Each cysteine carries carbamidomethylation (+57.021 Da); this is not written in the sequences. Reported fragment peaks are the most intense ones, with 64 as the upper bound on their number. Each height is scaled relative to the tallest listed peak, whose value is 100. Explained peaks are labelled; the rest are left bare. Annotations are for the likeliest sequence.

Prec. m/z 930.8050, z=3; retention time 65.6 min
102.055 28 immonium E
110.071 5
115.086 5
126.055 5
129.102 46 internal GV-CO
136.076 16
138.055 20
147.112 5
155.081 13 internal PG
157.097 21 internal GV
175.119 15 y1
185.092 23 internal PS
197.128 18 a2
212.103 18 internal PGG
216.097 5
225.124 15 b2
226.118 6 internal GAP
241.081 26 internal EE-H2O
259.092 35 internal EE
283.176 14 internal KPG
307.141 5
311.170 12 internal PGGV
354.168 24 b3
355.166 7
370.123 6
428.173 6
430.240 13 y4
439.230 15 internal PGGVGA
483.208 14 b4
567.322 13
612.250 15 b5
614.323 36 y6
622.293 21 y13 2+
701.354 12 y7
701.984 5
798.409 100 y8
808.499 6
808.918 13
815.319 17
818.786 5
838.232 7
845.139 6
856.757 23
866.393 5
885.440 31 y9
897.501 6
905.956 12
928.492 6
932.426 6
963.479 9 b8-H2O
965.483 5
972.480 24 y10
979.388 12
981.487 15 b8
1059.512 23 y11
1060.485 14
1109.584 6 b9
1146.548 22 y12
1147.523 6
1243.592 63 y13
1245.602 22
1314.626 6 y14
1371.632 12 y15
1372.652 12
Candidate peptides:
* (-17.03)-QLEEEQKLKPGGVGAPSSSSPSPSPSAR (0.99)
Mods: cyclisation to pyroglutamate on the N-terminus; Formula: C118H192N34O44; Calculated mass: 2789.3832 Da; Error: +3.6 ppm; Intensity explained: 72%; From protein: Symplekin (SYMPK, Q92797); Position in protein: 1152-1179; Taxon: Homo sapiens; Measured neutral mass: 2789.393 Da; Residues whose order the peaks leave open: Q1-L2, Q6-L8, P10-V13, P23-S24, P25-A27

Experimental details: The material is from Homo sapiens. Recorded for this sample: material: peripheral blood mononuclear cells; treatment: inflammatory stimulation; extract: nuclear proteins; method: Q Exactive LC-MS/MS. Digestion was done with trypsin. Ions fragmented via HCD.